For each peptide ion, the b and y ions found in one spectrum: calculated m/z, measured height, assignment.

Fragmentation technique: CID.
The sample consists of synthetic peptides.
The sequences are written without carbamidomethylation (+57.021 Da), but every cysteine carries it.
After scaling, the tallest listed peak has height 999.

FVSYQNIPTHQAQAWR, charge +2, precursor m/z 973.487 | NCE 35
m/z 334.176; i 2; assignment b3,
m/z 361.198; i 5; assignment y2,
m/z 432.235; i 34; assignment y3,
m/z 499.252; i 7; assignment y8++,
m/z 547.778; i 8; assignment y9++,
m/z 560.294; i 26; assignment y4,
m/z 594.296; i 6; assignment b10++,
m/z 604.320; i 4; assignment y10++,
m/z 625.298; i 11; assignment b5,
m/z 631.331; i 53; assignment y5,
m/z 658.325; i 18; assignment b11++,
m/z 725.371; i 11; assignment y12++,
m/z 739.341; i 23; assignment b6,
m/z 757.873; i 8; assignment b13++,
m/z 759.390; i 67; assignment y6,
m/z 793.392; i 11; assignment b14++,
m/z 806.903; i 85; assignment y13++,
m/z 850.419; i 79; assignment y14++,
m/z 852.425; i 102; assignment b7,
m/z 886.431; i 12; assignment b15++,
m/z 896.449; i 75; assignment y7,
m/z 899.953; i 22; assignment y15++,
m/z 949.478; i 14; assignment b8,
m/z 997.496; i 20; assignment y8,
m/z 1050.526; i 13; assignment b9,
m/z 1094.549; i 999; assignment y9,
m/z 1187.584; i 42; assignment b10,
m/z 1207.633; i 93; assignment y10,
m/z 1315.643; i 51; assignment b11,
m/z 1321.676; i 97; assignment y11,
m/z 1386.680; i 40; assignment b12,
m/z 1449.735; i 37; assignment y12,
m/z 1514.739; i 29; assignment b13,
m/z 1585.776; i 18; assignment b14,
m/z 1612.798; i 2; assignment y13,
m/z 1699.830; i 10; assignment y14,
m/z 1771.855; i 40; assignment b15,
m/z 1798.898; i 4; assignment y15

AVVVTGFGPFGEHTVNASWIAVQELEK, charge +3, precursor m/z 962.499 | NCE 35
m/z 270.181; i 9; assignment b3,
m/z 276.155; i 23; assignment y2,
m/z 369.250; i 95; assignment b4,
m/z 373.208; i 7; assignment y6++,
m/z 389.239; i 37; assignment y3,
m/z 465.269; i 16; assignment y8++,
m/z 470.297; i 111; assignment b5,
m/z 518.282; i 124; assignment y4,
m/z 527.319; i 84; assignment b6,
m/z 558.308; i 24; assignment y9++,
m/z 601.824; i 27; assignment y10++,
m/z 637.343; i 45; assignment y11++,
m/z 646.341; i 238; assignment y5,
m/z 674.387; i 245; assignment b7,
m/z 694.364; i 54; assignment y12++,
m/z 731.409; i 205; assignment b8,
m/z 743.899; i 46; assignment y13++,
m/z 745.409; i 296; assignment y6,
m/z 794.422; i 38; assignment y14++,
m/z 806.910; i 82; assignment b16++,
m/z 816.446; i 999; assignment y7,
m/z 828.461; i 244; assignment b9,
m/z 842.428; i 226; assignment b17++,
m/z 862.952; i 128; assignment y15++,
m/z 885.944; i 155; assignment b18++,
m/z 927.473; i 133; assignment y16++,
m/z 929.530; i 590; assignment y8,
m/z 955.984; i 15; assignment y17++,
m/z 975.530; i 52; assignment b10,
m/z 978.984; i 107; assignment b19++,
m/z 1071.044; i 287; assignment b21++,
m/z 1115.609; i 231; assignment y9,
m/z 1161.594; i 50; assignment b12,
m/z 1202.642; i 179; assignment y10,
m/z 1249.129; i 236; assignment b24++,
m/z 1273.679; i 135; assignment y11,
m/z 1298.653; i 31; assignment b13,
m/z 1358.193; i 128; assignment y25++,
m/z 1370.193; i 145; assignment b26++,
m/z 1387.722; i 105; assignment y12,
m/z 1399.700; i 3; assignment b14,
m/z 1407.727; i 52; assignment y26++,
m/z 1486.790; i 20; assignment y13,
m/z 1498.769; i 43; assignment b15,
m/z 1683.849; i 41; assignment b17

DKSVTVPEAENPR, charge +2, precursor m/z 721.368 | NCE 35
m/z 244.129; i 21; assignment b2,
m/z 272.172; i 11; assignment y2,
m/z 331.161; i 15; assignment b3,
m/z 358.172; i 1; assignment y6++,
m/z 364.203; i 1; assignment b7++,
m/z 386.215; i 23; assignment y3,
m/z 406.698; i 2; assignment y7++,
m/z 430.230; i 41; assignment b4,
m/z 456.233; i 3; assignment y8++,
m/z 464.243; i 1; assignment b9++,
m/z 515.257; i 18; assignment y4,
m/z 531.277; i 22; assignment b5,
m/z 556.291; i 1; assignment y10++,
m/z 585.786; i 5; assignment b11++,
m/z 586.294; i 51; assignment y5,
m/z 630.346; i 273; assignment b6,
m/z 634.312; i 1; assignment b12++,
m/z 663.854; i 114; assignment y12++,
m/z 715.337; i 5; assignment y6,
m/z 727.398; i 1; assignment b7,
m/z 812.390; i 999; assignment y7,
m/z 856.441; i 11; assignment b8,
m/z 911.458; i 119; assignment y8,
m/z 927.478; i 6; assignment b9,
m/z 1012.506; i 237; assignment y9,
m/z 1056.521; i 19; assignment b10,
m/z 1111.574; i 61; assignment y10,
m/z 1170.564; i 10; assignment b11,
m/z 1198.606; i 116; assignment y11,
m/z 1267.616; i 1; assignment b12

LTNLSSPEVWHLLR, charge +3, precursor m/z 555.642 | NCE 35
m/z 175.119; i 3; assignment y1,
m/z 201.147; i 3; assignment y3++,
m/z 215.139; i 75; assignment b2,
m/z 288.203; i 8; assignment y2,
m/z 329.182; i 69; assignment b3,
m/z 362.716; i 9; assignment y5++,
m/z 401.287; i 12; assignment y3,
m/z 412.250; i 13; assignment y6++,
m/z 442.266; i 135; assignment b4,
m/z 476.772; i 7; assignment y7++,
m/z 525.298; i 117; assignment y8++,
m/z 529.298; i 53; assignment b5,
m/z 538.346; i 97; assignment y4,
m/z 568.814; i 198; assignment y9++,
m/z 612.330; i 511; assignment y10++,
m/z 616.330; i 8; assignment b6,
m/z 668.872; i 126; assignment y11++,
m/z 689.362; i 3; assignment b12++,
m/z 713.383; i 2; assignment b7,
m/z 724.425; i 21; assignment y5,
m/z 725.894; i 999; assignment y12++,
m/z 776.418; i 118; assignment y13++,
m/z 823.494; i 8; assignment y6,
m/z 842.425; i 3; assignment b8,
m/z 941.494; i 4; assignment b9,
m/z 952.536; i 2; assignment y7,
m/z 1049.589; i 14; assignment y8,
m/z 1127.573; i 1; assignment b10,
m/z 1136.621; i 2; assignment y9,
m/z 1223.653; i 4; assignment y10

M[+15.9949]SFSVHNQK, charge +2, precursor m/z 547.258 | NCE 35
m/z 235.075; i 859; assignment b2,
m/z 275.171; i 85; assignment y2,
m/z 313.174; i 4; assignment y5++,
m/z 382.143; i 420; assignment b3,
m/z 389.214; i 745; assignment y3,
m/z 430.225; i 577; assignment y7++,
m/z 469.175; i 161; assignment b4,
m/z 473.741; i 259; assignment y8++,
m/z 474.206; i 259; assignment b8++,
m/z 526.273; i 999; assignment y4,
m/z 568.244; i 55; assignment b5,
m/z 625.342; i 287; assignment y5,
m/z 705.302; i 574; assignment b6,
m/z 712.374; i 761; assignment y6,
m/z 819.345; i 193; assignment b7,
m/z 859.442; i 767; assignment y7,
m/z 946.474; i 302; assignment y8,
m/z 947.404; i 351; assignment b8

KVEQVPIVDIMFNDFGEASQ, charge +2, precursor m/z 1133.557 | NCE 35
m/z 357.213; i 59; assignment b3,
m/z 434.188; i 30; assignment y4,
m/z 485.272; i 46; assignment b4,
m/z 491.210; i 103; assignment y5,
m/z 561.332; i 7; assignment b10++,
m/z 584.340; i 970; assignment b5,
m/z 626.852; i 11; assignment b11++,
m/z 638.278; i 200; assignment y6,
m/z 681.393; i 30; assignment b6,
m/z 700.386; i 15; assignment b12++,
m/z 753.305; i 140; assignment y7,
m/z 757.408; i 8; assignment b13++,
m/z 794.477; i 409; assignment b7,
m/z 867.348; i 336; assignment y8,
m/z 888.455; i 52; assignment b15++,
m/z 893.545; i 959; assignment b8,
m/z 916.966; i 28; assignment b16++,
m/z 981.487; i 193; assignment b17++,
m/z 1008.572; i 535; assignment b9,
m/z 1014.416; i 592; assignment y9,
m/z 1017.006; i 179; assignment b18++,
m/z 1060.522; i 507; assignment b19++,
m/z 1121.656; i 563; assignment b10,
m/z 1145.457; i 153; assignment y10,
m/z 1252.697; i 814; assignment b11,
m/z 1258.541; i 195; assignment y11,
m/z 1373.568; i 321; assignment y12,
m/z 1399.765; i 579; assignment b12,
m/z 1472.636; i 221; assignment y13,
m/z 1513.808; i 212; assignment b13,
m/z 1585.720; i 15; assignment y14,
m/z 1628.835; i 175; assignment b14,
m/z 1682.773; i 999; assignment y15,
m/z 1775.904; i 202; assignment b15,
m/z 1781.841; i 57; assignment y16,
m/z 1832.925; i 47; assignment b16,
m/z 1909.900; i 18; assignment y17,
m/z 1961.968; i 82; assignment b17